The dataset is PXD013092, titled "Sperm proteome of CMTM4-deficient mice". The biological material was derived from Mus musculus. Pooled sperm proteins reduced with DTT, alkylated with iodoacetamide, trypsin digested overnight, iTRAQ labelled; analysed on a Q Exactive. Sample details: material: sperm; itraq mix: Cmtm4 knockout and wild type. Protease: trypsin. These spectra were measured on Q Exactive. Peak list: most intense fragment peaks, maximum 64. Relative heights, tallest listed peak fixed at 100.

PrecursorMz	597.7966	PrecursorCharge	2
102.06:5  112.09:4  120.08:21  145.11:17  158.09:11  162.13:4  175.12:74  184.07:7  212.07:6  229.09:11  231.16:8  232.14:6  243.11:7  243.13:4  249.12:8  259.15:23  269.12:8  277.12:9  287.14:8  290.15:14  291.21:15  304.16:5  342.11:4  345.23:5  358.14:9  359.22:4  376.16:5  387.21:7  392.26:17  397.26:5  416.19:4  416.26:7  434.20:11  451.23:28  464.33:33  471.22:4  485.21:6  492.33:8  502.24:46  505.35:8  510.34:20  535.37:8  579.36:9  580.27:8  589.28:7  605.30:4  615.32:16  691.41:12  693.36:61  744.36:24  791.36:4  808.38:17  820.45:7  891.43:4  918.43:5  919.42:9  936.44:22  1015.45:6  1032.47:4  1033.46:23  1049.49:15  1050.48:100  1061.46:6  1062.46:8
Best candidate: (+144.10)-NQDLEFER, almost certain, 99%
Molecular formula: C48[13C]3H79N14[15N]O18; Calculated monoisotopic mass: 1193.5799 Da; Error: -1.0 ppm; Backbone bonds with an ion: 7 of 7; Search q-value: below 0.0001; Protein: Cytoplasmic aconitate hydratase (Aco1, P28271); Residues: 142-149; Measured neutral mass: 1193.579 Da; Stretches of unproven order: none
Interpreted peaks: 102.06 E immonium, 112.09 R-NH3 immonium, 120.08 F immonium, 145.11 tag ion, 158.09 y1-NH3, 175.12 y1, 231.16 a1, 243.13 int. LE, 249.12 int. EF-CO, 259.15 b1, 277.12 int. EF, 287.14 y2-NH3, 304.16 y2, 359.22 a2, 387.21 b2, 434.20 y3-NH3, 451.23 y3, 485.21 b3-NH3, 502.24 b3, 580.27 y4, 589.28 precursor-NH3++, 615.32 b4, 693.36 y5, 744.36 b5, 791.36 y6-NH3, 808.38 y6, 891.43 b6, 918.43 y7-H2O, 919.42 y7-NH3, 936.44 y7